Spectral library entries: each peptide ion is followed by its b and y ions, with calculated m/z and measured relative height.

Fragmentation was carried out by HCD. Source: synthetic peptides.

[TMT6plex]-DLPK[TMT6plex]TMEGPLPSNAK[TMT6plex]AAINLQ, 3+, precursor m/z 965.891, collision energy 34
{770.944, 100} "b10^2", {665.876, 82} "b8^2", {637.365, 75} "b7^2", {345.197, 51} "b1", {714.402, 38} "b9^2", {458.281, 32} "b2",
{1355.784, 30} "y11", {147.076, 27} "y1", {572.844, 24} "b6^2", {507.323, 20} "b5^2", {260.160, 14} "y2", {1273.723, 13} "b7",
{1205.193, 12} "b17^2", {1330.744, 11} "b8", {920.008, 10} "b13^2", {1169.674, 10} "b16^2", {1318.756, 10} "b19^2", {456.800, 9} "b4^2",
{678.396, 9} "y11^2", {986.620, 9} "y7", {955.526, 7} "b14^2", {1134.156, 7} "b15^2", {1276.238, 7} "y20^2", {1540.881, 7} "b10",
{1057.657, 6} "y8", {1171.700, 6} "y9", {1261.735, 6} "b18^2", {1013.640, 5} "b5", {1144.680, 5} "b6", {1565.921, 5} "y13",
{783.464, 4} "y13^2", {862.987, 4} "b12^2", {1219.696, 4} "y19^2", {1622.943, 4} "y14", {374.203, 3} "y3", {555.334, 3} "b3"

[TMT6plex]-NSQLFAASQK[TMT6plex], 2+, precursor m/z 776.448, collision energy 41
{559.304, 100} "b3", {672.388, 59} "b4", {344.213, 47} "b1", {431.245, 46} "b2", {819.456, 43} "b5", {376.276, 39} "y1",
{591.366, 33} "y3", {890.493, 29} "b6", {662.403, 24} "y4", {733.441, 24} "y5", {880.509, 17} "y6", {504.334, 16} "y2",
{961.530, 13} "b7", {993.593, 7} "y7", {1048.562, 4} "b8", {1208.684, 3} "y9", {1121.652, 2} "y8", {1176.621, 1} "b9"

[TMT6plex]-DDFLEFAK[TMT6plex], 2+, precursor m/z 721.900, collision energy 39
{460.224, 100} "b2", {376.276, 42} "y1", {849.419, 42} "b5", {607.292, 40} "b3", {594.381, 34} "y3", {345.197, 33} "b1",
{447.313, 29} "y2", {720.377, 29} "b4", {723.424, 21} "y4", {996.488, 15} "b6", {983.576, 14} "y6", {836.508, 10} "y5",
{1067.525, 8} "b7", {1098.603, 6} "y7"

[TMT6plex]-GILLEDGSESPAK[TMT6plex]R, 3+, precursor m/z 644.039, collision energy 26
{530.801, 100} "y8^2", {394.253, 47} "y5^2", {870.513, 40} "b6", {588.315, 17} "y9^2", {878.498, 13} "b13^2", {1143.609, 13} "b9",
{765.920, 11} "y12^2", {755.486, 10} "b5", {175.119, 8} "y1", {400.276, 6} "b2", {513.360, 6} "b3", {626.444, 6} "b4",
{709.378, 6} "y11^2", {652.836, 5} "y10^2", {350.737, 4} "y4^2", {700.467, 3} "y4", {822.462, 3} "y13^2", {1230.641, 3} "b10",
{287.192, 2} "b1", {502.290, 2} "y7^2", {787.499, 2} "y5", {927.535, 2} "b7", {458.774, 1} "y6^2", {1014.567, 1} "b8",
{1060.595, 1} "y8"

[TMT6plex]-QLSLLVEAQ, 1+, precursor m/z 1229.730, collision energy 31
{784.513, 100} "b5", {671.429, 68} "b4", {883.581, 57} "b6", {1012.624, 50} "b7", {558.345, 43} "b3", {358.229, 23} "b1",
{471.313, 22} "b2", {1083.661, 19} "b8"

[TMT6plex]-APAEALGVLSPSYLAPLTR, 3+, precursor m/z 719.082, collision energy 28
{1017.573, 100} "y9", {839.482, 66} "b7", {1104.605, 57} "y10", {509.290, 38} "y9^2", {938.551, 36} "b8", {669.377, 33} "b5",
{486.303, 28} "y4", {557.341, 21} "y5", {1217.689, 21} "y11", {1138.667, 19} "b10", {670.425, 17} "y6", {782.461, 17} "b6",
{1051.635, 16} "b9", {552.806, 14} "y10^2", {833.488, 11} "y7", {920.520, 11} "y8", {598.340, 10} "b4", {301.207, 3} "b1",
{928.020, 3} "y18^2", {1373.779, 3} "y13", {175.119, 2} "y1"

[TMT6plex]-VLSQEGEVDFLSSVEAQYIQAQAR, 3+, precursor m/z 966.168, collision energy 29
{1177.596, 100} "y10", {1186.615, 100} "b9", {972.520, 69} "b7", {1048.553, 69} "y9", {849.458, 62} "y7", {573.310, 54} "y5",
{686.394, 54} "y6", {977.516, 54} "y8", {445.252, 46} "y4", {786.456, 46} "b5", {1071.588, 38} "b8", {1333.684, 38} "b10",
{1450.729, 38} "y13", {657.413, 31} "b4", {1363.696, 31} "y12", {1446.768, 31} "b11", {175.119, 23} "y1", {246.156, 23} "y2",
{843.477, 23} "b6", {1276.664, 23} "y11", {329.239, 15} "b1", {374.215, 15} "y3", {442.323, 15} "b2", {1533.800, 8} "b12"

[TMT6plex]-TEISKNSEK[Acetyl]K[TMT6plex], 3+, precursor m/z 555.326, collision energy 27
{546.381, 100} "y2", {376.276, 68} "y1", {675.424, 49} "y3", {876.499, 27} "y5", {762.456, 26} "y4", {273.694, 18} "y2^2",
{381.732, 17} "y4^2", {438.753, 15} "y5^2", {495.277, 15} "b7^2", {788.472, 12} "b5", {394.739, 10} "b5^2", {451.761, 9} "b6^2",
{559.798, 8} "b8^2", {902.514, 8} "b6", {338.216, 5} "y3^2", {644.851, 5} "b9^2", {989.547, 2} "b7", {1118.589, 2} "b8"

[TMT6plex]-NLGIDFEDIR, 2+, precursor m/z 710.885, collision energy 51
{288.203, 100} "y2", {175.119, 99} "y1", {344.213, 53} "b1", {514.319, 30} "b3", {742.430, 21} "b5", {457.297, 15} "b2",
{627.403, 5} "b4", {679.341, 5} "y5", {403.230, 2} "y3"